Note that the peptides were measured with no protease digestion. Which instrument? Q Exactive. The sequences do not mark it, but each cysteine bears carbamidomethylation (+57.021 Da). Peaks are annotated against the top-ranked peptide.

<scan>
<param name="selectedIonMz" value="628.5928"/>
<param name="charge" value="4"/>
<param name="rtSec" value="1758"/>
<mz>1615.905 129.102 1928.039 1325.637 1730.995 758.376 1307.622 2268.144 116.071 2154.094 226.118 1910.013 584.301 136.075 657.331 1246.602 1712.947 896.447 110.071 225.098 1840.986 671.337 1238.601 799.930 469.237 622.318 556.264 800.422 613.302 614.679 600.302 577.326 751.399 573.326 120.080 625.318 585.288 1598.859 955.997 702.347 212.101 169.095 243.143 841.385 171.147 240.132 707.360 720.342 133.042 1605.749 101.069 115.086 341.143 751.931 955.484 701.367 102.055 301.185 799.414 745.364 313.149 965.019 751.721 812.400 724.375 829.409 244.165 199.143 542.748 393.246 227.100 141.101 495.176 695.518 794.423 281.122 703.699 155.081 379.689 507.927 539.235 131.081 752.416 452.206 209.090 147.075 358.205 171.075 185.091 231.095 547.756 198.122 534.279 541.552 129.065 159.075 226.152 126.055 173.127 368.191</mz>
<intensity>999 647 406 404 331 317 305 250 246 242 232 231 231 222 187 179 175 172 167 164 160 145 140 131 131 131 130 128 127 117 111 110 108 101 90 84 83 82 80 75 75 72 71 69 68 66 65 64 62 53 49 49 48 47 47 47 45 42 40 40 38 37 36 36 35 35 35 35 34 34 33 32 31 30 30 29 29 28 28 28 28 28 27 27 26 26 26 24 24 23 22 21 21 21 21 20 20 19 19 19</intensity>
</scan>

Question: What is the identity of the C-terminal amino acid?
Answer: Proline (P).

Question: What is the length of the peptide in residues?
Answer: The peptide has 21 residues.

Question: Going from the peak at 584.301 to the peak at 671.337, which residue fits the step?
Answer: Difference 87.036, in line with serine (S) (residue mass 87.032).

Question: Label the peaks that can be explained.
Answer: 1615.905 (b13); 1928.039 (b16); 116.071 (y1); 1910.013 (b16-H2O); 584.301 (y5); 1712.947 (b14); 896.447 (y8); 1840.986 (b15); 671.337 (y6); 1238.601 (y11); 799.930 (b13-NH3^2+); 469.237 (y4-H2O); 573.326 (b9^2+); 120.080 (imm F); 1598.859 (b13-NH3); 171.147 (a2); 341.143 (int ENP); 102.055 (imm E); 313.149 (int PQS); 244.165 (y2); 199.143 (b2); 358.205 (y3); 226.152 (y2-H2O)

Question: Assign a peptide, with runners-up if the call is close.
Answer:
  VVFIRMRKDKVENPQSPENKP (0.99)

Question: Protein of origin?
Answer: Cadherin-17 (Cdh17, Q9R100), residues 804 to 824.